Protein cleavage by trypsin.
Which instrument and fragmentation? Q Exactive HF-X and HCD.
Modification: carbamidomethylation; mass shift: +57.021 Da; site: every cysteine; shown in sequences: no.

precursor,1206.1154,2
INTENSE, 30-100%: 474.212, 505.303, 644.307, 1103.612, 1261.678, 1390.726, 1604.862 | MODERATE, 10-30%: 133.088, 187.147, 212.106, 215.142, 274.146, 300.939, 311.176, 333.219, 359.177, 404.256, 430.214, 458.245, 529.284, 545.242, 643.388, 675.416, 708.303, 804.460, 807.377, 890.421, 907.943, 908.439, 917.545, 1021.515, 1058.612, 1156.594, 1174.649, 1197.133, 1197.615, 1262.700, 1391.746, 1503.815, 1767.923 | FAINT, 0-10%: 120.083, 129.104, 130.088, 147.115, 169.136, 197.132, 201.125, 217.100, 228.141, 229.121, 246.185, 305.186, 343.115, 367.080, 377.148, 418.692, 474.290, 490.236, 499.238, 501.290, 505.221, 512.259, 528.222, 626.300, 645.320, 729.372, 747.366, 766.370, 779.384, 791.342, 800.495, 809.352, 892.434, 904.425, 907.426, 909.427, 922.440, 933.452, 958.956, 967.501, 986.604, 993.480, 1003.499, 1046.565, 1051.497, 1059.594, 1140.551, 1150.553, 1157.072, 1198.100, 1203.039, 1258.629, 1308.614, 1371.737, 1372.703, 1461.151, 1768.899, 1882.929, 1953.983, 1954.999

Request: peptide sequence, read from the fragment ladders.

The precursor has m/z 1206.1154 and charge 2+, which gives a neutral mass of 2410.216 Da.

The y series is read from the C-terminus and starts from water plus a proton (19.018):
y1 147.115: +128.097 = K
y2 246.185: +99.070 = V
y3 333.219: +87.034 = S
y4 404.256: +71.037 = A
y5 505.303: +101.047 = T
y7 675.416: +170.113 = a gap consistent with A + V, or G + L/I
y8 804.460: +129.044 = E
y9 917.545: +113.085 = L/I
y? 1103.612: +186.067 = a gap consistent with W, or A + D, or E + G
y? 1174.649: +71.037 = A
y? 1261.678: +87.029 = S
y? 1390.726: +129.048 = E
y? 1503.815: +113.089 = L/I
y? 1604.862: +101.047 = T
y? 1767.923: +163.061 = Y
y? 1953.983: +186.060 = a gap consistent with W, or A + D, or E + G
From the last y ion to the intact peptide (MH+): 457.24 = unidentified residues

b series read N-terminus first; origin at a proton (1.007):
b2 197.132: +196.125 = a gap consistent with P + V
b3 311.176: +114.044 = N
b4 458.245: +147.069 = F
b5 529.284: +71.039 = A
b6 644.307: +115.023 = D
b7 807.377: +163.070 = Y
b8 908.439: +101.062 = T
b9 1021.515: +113.076 = L/I
b10 1150.553: +129.038 = E
b12 1308.614: +158.061 = a gap consistent with A + S, or G + T

Putting the steps together: [196.125 Da]NFADYTLESA[186.067 Da]LE[170.113 Da]TASVK. This is not a full sequence. Leu and Ile weigh the same, so both are written L.

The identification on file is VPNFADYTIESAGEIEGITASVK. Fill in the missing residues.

196.125 Da is VP, whose residues add up to 196.121.
186.067 Da is GE, whose residues add up to 186.064.
170.113 Da is GI, whose residues add up to 170.106.
The peptide's calculated mass is 2410.190 Da.

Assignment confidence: 99%
Ion assignments:
* 147.115 = y1 +K
* 246.185 = y2 +V
* 333.219 = y3 +S
* 404.256 = y4 +A
* 505.303 = y5 +T
* 675.416 = y7 +GI
* 804.460 = y8 +E
* 917.545 = y9 +I
* 1103.612 = y11 +GE
* 1174.649 = y12 +A
* 1261.678 = y13 +S
* 1390.726 = y14 +E
* 1503.815 = y15 +I
* 1604.862 = y16 +T
* 1767.923 = y17 +Y
* 1882.929 = y18 +D
* 1953.983 = y19 +A
* 1156.594 = y22²⁺ +PNF
* 197.132 = b2 +VP
* 311.176 = b3 +N
* 458.245 = b4 +F
* 529.284 = b5 +A
* 644.307 = b6 +D
* 807.377 = b7 +Y
* 908.439 = b8 +T
* 1021.515 = b9 +I
* 1150.553 = b10 +E
* 1308.614 = b12 +SA
* 129.104 = y1-H2O
* 130.088 = y1-NH3
* 1372.703 = y14-H2O
* 933.452 = y18-NH3²⁺
* 512.259 = b5-NH3
* 626.300 = b6-H2O
* 890.421 = b8-H2O
* 1003.499 = b9-H2O
* 169.136 = a2
* 501.290 = a5
* 779.384 = a7
* 1197.133 = p-H2O²⁺
* 1197.615 = p-NH3²⁺
* 187.147 = int TI-CO
* 212.106 = int PN
* 215.142 = int TI
* 359.177 = int PNF
* 430.214 = int PNFA
* 545.242 = int PNFAD
* 708.303 = int PNFADY
* 120.083 = imm(F)
* 1954.999 = y19 isotope